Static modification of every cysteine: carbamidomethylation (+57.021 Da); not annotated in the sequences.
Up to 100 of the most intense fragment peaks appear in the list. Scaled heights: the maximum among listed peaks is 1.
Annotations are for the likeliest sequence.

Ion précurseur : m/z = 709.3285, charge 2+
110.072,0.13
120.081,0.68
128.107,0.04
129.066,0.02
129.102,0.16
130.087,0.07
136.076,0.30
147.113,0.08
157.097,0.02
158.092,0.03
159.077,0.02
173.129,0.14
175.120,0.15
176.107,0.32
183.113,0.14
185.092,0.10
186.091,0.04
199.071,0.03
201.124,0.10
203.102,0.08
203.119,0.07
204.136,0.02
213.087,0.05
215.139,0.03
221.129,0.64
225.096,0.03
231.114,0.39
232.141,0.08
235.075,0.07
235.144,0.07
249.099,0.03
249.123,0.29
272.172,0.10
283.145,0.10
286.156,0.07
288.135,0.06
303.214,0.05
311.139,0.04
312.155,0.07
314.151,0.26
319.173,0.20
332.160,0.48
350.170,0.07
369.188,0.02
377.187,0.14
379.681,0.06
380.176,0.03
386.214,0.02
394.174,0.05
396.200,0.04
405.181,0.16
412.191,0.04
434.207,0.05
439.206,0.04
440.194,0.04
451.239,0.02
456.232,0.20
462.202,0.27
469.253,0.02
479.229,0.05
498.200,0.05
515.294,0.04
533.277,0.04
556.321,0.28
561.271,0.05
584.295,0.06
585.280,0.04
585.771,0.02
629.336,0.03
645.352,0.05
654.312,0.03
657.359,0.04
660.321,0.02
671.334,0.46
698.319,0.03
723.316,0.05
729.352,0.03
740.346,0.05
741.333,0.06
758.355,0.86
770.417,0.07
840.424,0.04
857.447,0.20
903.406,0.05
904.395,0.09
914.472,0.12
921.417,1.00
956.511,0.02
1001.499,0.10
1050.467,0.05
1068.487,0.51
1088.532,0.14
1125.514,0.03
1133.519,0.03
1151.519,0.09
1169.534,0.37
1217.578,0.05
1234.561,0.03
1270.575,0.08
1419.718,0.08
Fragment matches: 110.072 is imm H; 120.081 is imm F; 136.076 is imm Y; 158.092 is y1-NH3; 175.120 is y1; 185.092 is internal TT-H2O; 203.102 is internal TT; 221.129 is a2; 225.096 is internal HS; 231.114 is b2-H2O; 232.141 is y2; 249.123 is b2; 283.145 is internal FY-CO; 311.139 is internal FY; 319.173 is y3; 332.160 is b3-H2O; 350.170 is b3; 379.681 is y7²⁺; 439.206 is y4-NH3; 456.232 is y4; 479.229 is b4-H2O; 584.295 is y5; 740.346 is y7-H2O; 741.333 is y7-NH3; 758.355 is y7; 903.406 is y8-H2O; 904.395 is y8-NH3; 921.417 is y8; 1050.467 is y9-H2O; 1068.487 is y9; 1151.519 is y10-H2O; 1169.534 is y10; 1270.575 is y11
Proposed peptide: FTTFYSSQHSGR - 0.99
Theoretical neutral mass: 1416.6422 Da
Explained intensity: 58%
Order taken from the database: none

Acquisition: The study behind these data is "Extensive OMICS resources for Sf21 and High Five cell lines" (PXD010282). The study covers Spodoptera frugiperda and Trichoplusia ni. Sample conditions: strain: Sf21; material: cells; extract: tryptic peptides, high pH reversed-phase prefractionated; method: MaxQuant Andromeda peak list, HCD FTMS. The digest was prepared with trypsin. Charge deconvolution was applied to those fragments whose charge was readable.